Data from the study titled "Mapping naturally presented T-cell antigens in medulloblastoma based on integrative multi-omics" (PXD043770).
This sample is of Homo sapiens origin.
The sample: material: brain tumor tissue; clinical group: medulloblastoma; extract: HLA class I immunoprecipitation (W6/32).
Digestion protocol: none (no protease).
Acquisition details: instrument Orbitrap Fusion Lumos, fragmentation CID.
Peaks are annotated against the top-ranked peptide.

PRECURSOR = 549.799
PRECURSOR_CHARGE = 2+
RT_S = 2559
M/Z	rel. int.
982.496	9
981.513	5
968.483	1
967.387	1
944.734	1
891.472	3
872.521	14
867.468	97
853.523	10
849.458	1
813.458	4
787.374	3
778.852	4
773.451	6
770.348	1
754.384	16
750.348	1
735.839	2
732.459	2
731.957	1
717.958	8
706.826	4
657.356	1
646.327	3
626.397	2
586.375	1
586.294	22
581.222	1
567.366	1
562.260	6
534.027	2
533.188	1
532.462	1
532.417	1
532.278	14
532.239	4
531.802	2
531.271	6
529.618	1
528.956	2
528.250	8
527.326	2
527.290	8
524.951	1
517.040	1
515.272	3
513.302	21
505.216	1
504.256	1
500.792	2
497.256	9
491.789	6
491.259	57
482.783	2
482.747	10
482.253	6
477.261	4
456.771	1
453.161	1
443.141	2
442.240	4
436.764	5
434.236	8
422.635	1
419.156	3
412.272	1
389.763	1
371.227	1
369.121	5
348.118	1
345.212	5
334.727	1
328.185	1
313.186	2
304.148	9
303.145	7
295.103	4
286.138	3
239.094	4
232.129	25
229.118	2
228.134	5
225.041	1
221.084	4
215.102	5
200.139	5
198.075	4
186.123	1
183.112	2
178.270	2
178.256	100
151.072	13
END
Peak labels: int IN-CO (200.139), y2-NH3 (215.102), int IN (228.134), y2 (232.129), b3 (286.138), y3-NH3 (328.185), y3 (345.212), b9++ (434.236), b4 (442.240), y9++ (456.771), b10-H2O++ (482.253), b10-NH3++ (482.747), b10++ (491.259), y5 (513.302), b6 (586.294), y7 (657.356), b8 (754.384), y8 (813.458), b9-H2O (849.458), b9 (867.468), b10 (981.513)
Ranked matches: {"DAVRGSPAINV": "near certain, 99%"}
Modifications: none
Chemical formula: C46H79N15O16
Calculated monoisotopic mass: 1097.5829 Da
Source protein: Transthyretin (TTR, P02766)
Protein's organism: Homo sapiens
Observed mass: 1097.583 Da
Order not shown by the fragments: D1-A2, G5-S6, P7-A8